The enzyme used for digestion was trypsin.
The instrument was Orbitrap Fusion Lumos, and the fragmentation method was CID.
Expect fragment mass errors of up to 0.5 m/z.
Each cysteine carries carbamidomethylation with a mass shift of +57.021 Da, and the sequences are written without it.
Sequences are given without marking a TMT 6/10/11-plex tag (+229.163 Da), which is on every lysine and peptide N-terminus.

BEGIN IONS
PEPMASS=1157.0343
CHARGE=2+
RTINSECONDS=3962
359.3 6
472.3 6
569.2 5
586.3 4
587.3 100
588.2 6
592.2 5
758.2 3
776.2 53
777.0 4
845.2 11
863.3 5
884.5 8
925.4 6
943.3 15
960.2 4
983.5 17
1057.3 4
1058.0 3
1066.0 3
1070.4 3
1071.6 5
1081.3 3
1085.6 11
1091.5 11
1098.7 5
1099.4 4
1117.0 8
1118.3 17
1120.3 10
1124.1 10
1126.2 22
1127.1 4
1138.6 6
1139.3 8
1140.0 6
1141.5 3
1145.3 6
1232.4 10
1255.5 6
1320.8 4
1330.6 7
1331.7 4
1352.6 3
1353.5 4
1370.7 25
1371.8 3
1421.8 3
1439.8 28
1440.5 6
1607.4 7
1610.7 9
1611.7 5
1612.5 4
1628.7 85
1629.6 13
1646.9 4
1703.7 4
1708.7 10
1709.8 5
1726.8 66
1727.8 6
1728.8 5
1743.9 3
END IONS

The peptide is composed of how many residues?
Length: 19 residues.

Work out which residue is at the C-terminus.
That is arginine (R).

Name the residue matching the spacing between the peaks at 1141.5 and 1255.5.
The gap comes to 114.0. The residue that fits is asparagine (N), residue mass 114.0.

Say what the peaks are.
592.2 y5, 776.2 y7, 943.3 y8, 1330.6 y12, 1629.6 y15, 1726.8 y16, 359.3 b1, 472.3 b2, 587.3 b3, 884.5 b6, 983.5 b7, 1141.5 b9, 1255.5 b10, 1370.7 b11, 925.4 y8-H2O, 1232.4 y12-H3PO4, 1628.7 y16-H3PO4, 1708.7 y16-H2O, 1743.9 y17-H3PO4, 569.2 b3-H2O, 1352.6 b11-H2O, 1439.8 b12-H3PO4, 1703.7 b14-H2O, 588.2 b3 M+1, 1371.8 b11 M+1, 1727.8 y16 M+1

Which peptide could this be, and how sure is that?
1) ELDPSLVSANDS(+79.97)PSGMQTR - 0.95

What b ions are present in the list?
b1, b2, b3, b6, b7, b9, b10 and b11.

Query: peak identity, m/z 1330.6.
The ion at m/z 1330.6 is y12, corresponding to the last 12 residues (SANDSPSGMQTR), charge 1+.

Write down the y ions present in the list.
y5, y7, y8, y12, y15 and y16.